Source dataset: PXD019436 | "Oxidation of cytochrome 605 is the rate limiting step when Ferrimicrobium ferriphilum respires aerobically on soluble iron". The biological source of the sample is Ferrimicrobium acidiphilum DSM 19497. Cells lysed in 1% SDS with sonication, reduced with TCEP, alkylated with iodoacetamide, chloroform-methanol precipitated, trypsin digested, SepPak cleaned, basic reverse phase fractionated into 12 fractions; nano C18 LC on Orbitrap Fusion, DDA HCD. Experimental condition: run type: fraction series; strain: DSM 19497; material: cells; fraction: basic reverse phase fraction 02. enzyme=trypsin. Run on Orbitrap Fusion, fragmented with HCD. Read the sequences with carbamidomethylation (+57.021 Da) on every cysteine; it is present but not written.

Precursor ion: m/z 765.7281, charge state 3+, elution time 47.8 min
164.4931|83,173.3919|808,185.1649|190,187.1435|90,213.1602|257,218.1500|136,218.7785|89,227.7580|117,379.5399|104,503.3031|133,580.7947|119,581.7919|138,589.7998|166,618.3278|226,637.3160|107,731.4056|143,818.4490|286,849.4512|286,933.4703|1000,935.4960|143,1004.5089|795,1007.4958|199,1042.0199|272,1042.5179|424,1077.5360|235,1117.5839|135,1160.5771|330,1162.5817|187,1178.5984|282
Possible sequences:
1) VLAALEHDPMTLADSLDWVAK - very strong, 99%
PTMs: none
Chemical formula: C103H163N25O32S
Monoisotopic mass: 2294.1617 Da
Precursor error: +0.3 ppm
Matched intensity: 72%
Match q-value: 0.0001
From protein: Depupylase (dop, A0A0D8FXJ8)
Observed mass: 2294.162 Da
Residues whose order the peaks leave open: V1-L2, A3-D8, P9-M10, W18-V19, A20-K21
Ion assignments:
185.1649	a2
213.1602	b2
218.1500	y2
503.3031	y4
580.7947	b11-H2O^2+
589.7998	b11^2+
618.3278	y5
731.4056	y6
818.4490	y7
849.4512	b8
933.4703	y8
1004.5089	y9
1042.0199	y19^2+
1042.5179	y19^2+ isotope
1077.5360	b10
1117.5839	y10
1160.5771	b11-H2O
1178.5984	b11